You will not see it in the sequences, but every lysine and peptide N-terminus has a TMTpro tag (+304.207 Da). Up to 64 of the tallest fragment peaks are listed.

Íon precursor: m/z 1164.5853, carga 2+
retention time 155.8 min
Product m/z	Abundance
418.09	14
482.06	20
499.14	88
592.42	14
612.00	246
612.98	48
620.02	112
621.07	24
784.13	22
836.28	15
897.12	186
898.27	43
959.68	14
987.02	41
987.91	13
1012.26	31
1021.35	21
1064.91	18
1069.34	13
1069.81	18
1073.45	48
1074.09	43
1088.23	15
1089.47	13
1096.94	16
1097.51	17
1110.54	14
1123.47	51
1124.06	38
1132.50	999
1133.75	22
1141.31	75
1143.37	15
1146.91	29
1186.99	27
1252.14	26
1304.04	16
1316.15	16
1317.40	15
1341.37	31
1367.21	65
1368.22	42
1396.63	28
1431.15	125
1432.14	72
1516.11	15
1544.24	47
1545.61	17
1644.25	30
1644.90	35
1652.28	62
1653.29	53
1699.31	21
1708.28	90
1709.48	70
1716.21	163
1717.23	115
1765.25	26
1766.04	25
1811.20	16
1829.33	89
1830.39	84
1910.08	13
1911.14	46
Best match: LSDM[Oxidation]GYTVEDLGDIPINR
Conf.: confident, 99%
Modified residues: oxidation on M4; Chemical formula: C94[13C]7H163N23[15N]2O35S; Theoretical neutral mass: 2327.1640 Da; Error: -3.4 ppm; Explained intensity: 25%; Residues the ladder does not order: L1-D3, M4-Y6, T7-V8, G12-D13, P15-R18
Ion assignments:
- y4-17, 482.06
- y4, 499.14
- y5, 612.00
- y5 isotope, 612.98
- b3, 620.02
- b3 isotope, 621.07
- y7, 784.13
- y8, 897.12
- y8 isotope, 898.27
- y9, 1012.26
- y10-18, 1123.47
- y10, 1141.31
- y12, 1341.37

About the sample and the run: The sample analysed here came from Bacillus phage SPO1. Experimental condition: material: phage-infected cell lysate; extract: soluble protein after heat treatment (PISA); multiplexed conditions: buffer control, 3′3′-cGAMP 200 µM, 3′3′-cGG 200 µM; heat gradient 48–58 °C. Proteins were proteolysed with trypsin. The instrument in this experiment was Orbitrap Eclipse; ions were fragmented by CID. MS2 resolution: low (0.5 m/z tolerance).